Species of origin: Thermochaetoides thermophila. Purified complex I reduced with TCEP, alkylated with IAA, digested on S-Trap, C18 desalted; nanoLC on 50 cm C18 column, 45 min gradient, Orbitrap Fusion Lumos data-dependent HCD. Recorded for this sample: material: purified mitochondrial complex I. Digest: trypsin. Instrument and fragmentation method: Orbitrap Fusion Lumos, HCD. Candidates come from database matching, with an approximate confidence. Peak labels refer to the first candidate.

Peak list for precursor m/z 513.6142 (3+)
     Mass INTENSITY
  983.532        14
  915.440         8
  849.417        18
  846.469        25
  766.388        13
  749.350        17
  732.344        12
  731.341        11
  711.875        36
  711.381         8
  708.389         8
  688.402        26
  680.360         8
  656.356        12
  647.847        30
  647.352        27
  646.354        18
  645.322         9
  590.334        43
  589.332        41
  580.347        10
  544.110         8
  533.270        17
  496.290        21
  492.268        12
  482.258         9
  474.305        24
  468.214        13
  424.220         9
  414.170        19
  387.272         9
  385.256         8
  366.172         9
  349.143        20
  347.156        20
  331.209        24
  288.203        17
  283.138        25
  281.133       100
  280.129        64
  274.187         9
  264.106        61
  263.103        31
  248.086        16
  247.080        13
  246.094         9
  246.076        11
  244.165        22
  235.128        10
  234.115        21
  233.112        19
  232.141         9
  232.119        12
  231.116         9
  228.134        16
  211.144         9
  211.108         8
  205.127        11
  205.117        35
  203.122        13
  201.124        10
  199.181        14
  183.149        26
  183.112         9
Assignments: 211.108 is b2-17, 228.134 is b2, 232.141 is y2, 331.209 is y3, 492.268 is y9(2+), 533.270 is y5, 646.354 is y6, 647.352 is y12-18(2+), 647.847 is y12-17(2+), 656.356 is y12(2+), 711.381 is y13-18(2+), 711.875 is y13-17(2+), 846.469 is y8, 983.532 is y9
Best candidate: VQQSIHSLLSDVGR, probability 99%
Bond coverage: 7 of 13
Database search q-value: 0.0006
Source protein: Serine/threonine-protein kinase TOR (CTHT_0046380, G0S9M0)
Protein positions: 1818-1831
Protein's organism: Chaetomium thermophilum
Precursor neutral mass: 1537.821 Da
Order not shown by the fragments: V1-Q2, Q3-I5, S7-L8, S10-D11, G13-R14
Further peaks fit a co-eluting peptide: KSPYGESVVDSLVR/3 at m/z 512.61, with 274.187 is y2, 387.272 is y3, 474.305 is y4, 589.332 is y5, 688.402 is y6, 749.350 is b7